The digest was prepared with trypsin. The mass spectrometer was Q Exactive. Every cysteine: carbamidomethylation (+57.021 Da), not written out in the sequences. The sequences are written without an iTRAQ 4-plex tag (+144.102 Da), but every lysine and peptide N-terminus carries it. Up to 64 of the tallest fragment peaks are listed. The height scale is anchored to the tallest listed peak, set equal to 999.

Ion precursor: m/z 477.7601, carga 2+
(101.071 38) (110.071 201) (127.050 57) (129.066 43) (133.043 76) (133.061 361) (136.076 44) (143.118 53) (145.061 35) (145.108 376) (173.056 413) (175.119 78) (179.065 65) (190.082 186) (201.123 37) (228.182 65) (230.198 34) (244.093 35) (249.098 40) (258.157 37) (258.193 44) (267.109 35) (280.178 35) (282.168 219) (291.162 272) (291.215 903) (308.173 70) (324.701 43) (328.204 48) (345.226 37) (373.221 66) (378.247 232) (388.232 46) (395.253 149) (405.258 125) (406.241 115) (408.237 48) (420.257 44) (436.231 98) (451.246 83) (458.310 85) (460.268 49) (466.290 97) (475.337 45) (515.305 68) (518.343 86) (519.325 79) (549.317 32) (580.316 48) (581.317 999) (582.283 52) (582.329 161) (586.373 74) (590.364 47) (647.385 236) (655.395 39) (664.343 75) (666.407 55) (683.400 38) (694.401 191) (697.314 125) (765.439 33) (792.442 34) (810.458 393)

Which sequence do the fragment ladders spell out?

A precursor at m/z 477.7601 with charge 2+ means a neutral mass of 953.506 Da.

For the b series, read from the N-terminus and start from a proton (1.007):
b1 282.168: +281.161 = H with the terminal +144.10
b2 395.253: +113.085 = L/I
b3 466.290: +71.037 = A
b4 581.317: +115.027 = D
b5 694.401: +113.084 = L/I
b6 765.439: +71.038 = A
From the end of the b ladder to the whole peptide (MH+, less water): 171.06 = maybe G + N; order not shown

What the steps support is HLADLA{171.06}; they leave the rest open. Leu and Ile weigh the same, so both are written L.

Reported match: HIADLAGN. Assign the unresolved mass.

GN weighs 171.064, for the gap of 171.06.
Total: 953.505 Da calculated, 953.506 Da from the precursor.

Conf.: 99%
Assigned peaks:
- immonium H, 110.071
- y1, 133.061
- cleaved tag, 145.108
- y2-NH3, 173.056
- y2, 190.082
- y3-NH3, 244.093
- b1, 282.168
- b4++, 291.162
- b2, 395.253
- b3, 466.290
- b4, 581.317
- a5, 666.407
- b5, 694.401
- b6, 765.439